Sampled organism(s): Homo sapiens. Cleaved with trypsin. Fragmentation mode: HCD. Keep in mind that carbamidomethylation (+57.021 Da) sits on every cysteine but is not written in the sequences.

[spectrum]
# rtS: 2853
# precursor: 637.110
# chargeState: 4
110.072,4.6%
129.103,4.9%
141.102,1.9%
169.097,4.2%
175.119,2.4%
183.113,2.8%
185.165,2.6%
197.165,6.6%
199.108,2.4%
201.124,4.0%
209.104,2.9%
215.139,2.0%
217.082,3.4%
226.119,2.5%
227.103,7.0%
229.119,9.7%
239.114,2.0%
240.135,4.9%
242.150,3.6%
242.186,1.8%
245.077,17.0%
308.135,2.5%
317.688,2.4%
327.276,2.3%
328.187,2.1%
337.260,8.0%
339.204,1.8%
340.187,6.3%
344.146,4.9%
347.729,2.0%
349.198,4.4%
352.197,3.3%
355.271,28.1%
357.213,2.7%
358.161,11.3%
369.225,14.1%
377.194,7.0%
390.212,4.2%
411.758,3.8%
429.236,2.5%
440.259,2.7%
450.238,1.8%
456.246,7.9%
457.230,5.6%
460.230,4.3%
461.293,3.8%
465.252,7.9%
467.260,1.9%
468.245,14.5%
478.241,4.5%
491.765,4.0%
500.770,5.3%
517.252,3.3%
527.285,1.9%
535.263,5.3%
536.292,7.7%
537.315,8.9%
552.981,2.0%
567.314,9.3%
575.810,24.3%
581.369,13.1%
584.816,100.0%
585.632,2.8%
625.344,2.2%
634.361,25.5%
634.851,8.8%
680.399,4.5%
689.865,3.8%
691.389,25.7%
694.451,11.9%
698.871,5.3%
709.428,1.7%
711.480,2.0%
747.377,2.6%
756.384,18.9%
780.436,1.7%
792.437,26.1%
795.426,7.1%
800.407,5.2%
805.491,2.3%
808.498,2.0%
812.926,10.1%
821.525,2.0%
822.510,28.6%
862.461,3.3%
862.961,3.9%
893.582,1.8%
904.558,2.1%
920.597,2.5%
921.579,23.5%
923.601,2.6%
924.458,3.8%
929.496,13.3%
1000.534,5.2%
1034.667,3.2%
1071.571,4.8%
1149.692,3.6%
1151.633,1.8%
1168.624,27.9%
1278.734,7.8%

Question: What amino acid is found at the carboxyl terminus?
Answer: Arginine, written R.

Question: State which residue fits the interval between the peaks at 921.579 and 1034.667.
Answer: The spacing of 113.088 matches leucine or isoleucine (L/I), whose residue mass is 113.084.

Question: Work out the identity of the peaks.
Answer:
m/z 175.119: y1
m/z 369.225: y3
m/z 440.259: y4
m/z 537.315: y5
m/z 317.688: y6(2+)
m/z 691.389: y7
m/z 792.437: y8
m/z 929.496: y9
m/z 465.252: y9(2+)
m/z 1000.534: y10
m/z 500.770: y10(2+)
m/z 1071.571: y11
m/z 536.292: y11(2+)
m/z 1168.624: y12
m/z 584.816: y12(2+)
m/z 390.212: y12(3+)
m/z 698.871: y14(2+)
m/z 756.384: y15(2+)
m/z 812.926: y16(2+)
m/z 862.461: y17(2+)
m/z 242.186: b2
m/z 355.271: b3
m/z 581.369: b5
m/z 694.451: b6
m/z 347.729: b6(2+)
m/z 822.510: b7
m/z 411.758: b7(2+)
m/z 921.579: b8
m/z 461.293: b8(2+)
m/z 1034.667: b9
m/z 1149.692: b10
m/z 1278.734: b11
m/z 352.197: y3-NH3
m/z 456.246: y9-H2O(2+)
m/z 491.765: y10-H2O(2+)
m/z 527.285: y11-H2O(2+)
m/z 575.810: y12-H2O(2+)
m/z 625.344: y13-H2O(2+)
m/z 689.865: y14-H2O(2+)
m/z 747.377: y15-H2O(2+)
m/z 337.260: b3-H2O
m/z 805.491: b7-NH3
m/z 904.558: b8-NH3
m/z 680.399: b12-H2O(2+)
m/z 327.276: a3
m/z 893.582: a8
m/z 141.102: internal PA-CO
m/z 169.097: internal PA
m/z 199.108: internal PQ[Deamidated]-CO
m/z 201.124: internal LD-CO
m/z 209.104: internal AH
m/z 217.082: internal DE-CO
m/z 227.103: internal PQ[Deamidated]
m/z 229.119: internal LD
m/z 239.114: internal HT
m/z 240.135: internal PAA
m/z 242.150: internal LQ
m/z 245.077: internal DE
m/z 328.187: internal VLD
m/z 339.204: internal VPAA
m/z 340.187: internal IPQ[Deamidated]
m/z 344.146: internal DEV
m/z 358.161: internal LDE
m/z 377.194: internal PAAH
m/z 457.230: internal VLDE
m/z 468.245: internal PQ[Deamidated]LQ
m/z 478.241: internal PAAHT
m/z 535.263: internal PAAHTG
m/z 567.314: internal PQ[Deamidated]LQV
m/z 110.072: imm. H
m/z 862.961: y17(2+) isotope

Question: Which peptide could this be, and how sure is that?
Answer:
- KLIPQ[Deamidated]LQVLDEVPAAHTGPPAPPR: confident, 99%

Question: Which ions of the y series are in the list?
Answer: y1, y3, y4, y5, y6, y7, y8, y9, y10, y11, y12, y14, y15, y16 and y17.

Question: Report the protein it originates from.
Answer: Leucine-rich repeat-containing protein 56 (LRRC56, Q8IYG6), residues 221 to 244.

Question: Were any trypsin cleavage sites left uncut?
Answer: 1; cleavage was missed after K1.